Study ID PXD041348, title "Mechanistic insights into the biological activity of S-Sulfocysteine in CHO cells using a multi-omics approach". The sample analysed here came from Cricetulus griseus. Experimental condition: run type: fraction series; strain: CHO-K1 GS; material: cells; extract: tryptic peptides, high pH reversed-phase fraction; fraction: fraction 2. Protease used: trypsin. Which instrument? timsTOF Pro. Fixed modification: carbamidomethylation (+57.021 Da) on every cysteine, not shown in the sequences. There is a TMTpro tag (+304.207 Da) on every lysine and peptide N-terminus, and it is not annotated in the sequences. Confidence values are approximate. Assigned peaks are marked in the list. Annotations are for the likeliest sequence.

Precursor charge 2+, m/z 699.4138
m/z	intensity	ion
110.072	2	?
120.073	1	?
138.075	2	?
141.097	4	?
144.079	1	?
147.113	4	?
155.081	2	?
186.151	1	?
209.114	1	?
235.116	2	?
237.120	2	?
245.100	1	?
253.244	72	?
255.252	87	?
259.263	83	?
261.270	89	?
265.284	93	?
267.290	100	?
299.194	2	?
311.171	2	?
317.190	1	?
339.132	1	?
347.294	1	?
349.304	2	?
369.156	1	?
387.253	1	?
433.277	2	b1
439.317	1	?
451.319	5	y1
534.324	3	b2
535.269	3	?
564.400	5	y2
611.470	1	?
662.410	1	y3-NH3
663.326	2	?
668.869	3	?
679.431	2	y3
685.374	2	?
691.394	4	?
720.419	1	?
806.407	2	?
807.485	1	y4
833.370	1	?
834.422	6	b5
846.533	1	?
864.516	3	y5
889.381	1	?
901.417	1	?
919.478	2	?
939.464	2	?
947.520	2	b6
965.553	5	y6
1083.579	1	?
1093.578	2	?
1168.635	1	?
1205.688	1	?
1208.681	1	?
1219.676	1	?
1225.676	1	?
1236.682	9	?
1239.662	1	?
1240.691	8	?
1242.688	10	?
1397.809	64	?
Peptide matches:
1. QTGQDLK: fairly confident, 90%
Modified residues: only the fixed ones
Molecular formula: C48[13C]14H106N12[15N]4O19
Mass error: -2.9 ppm
Explained intensity: 5%
Bonds covered: 6 of 6
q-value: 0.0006
Measured neutral mass: 1396.813 Da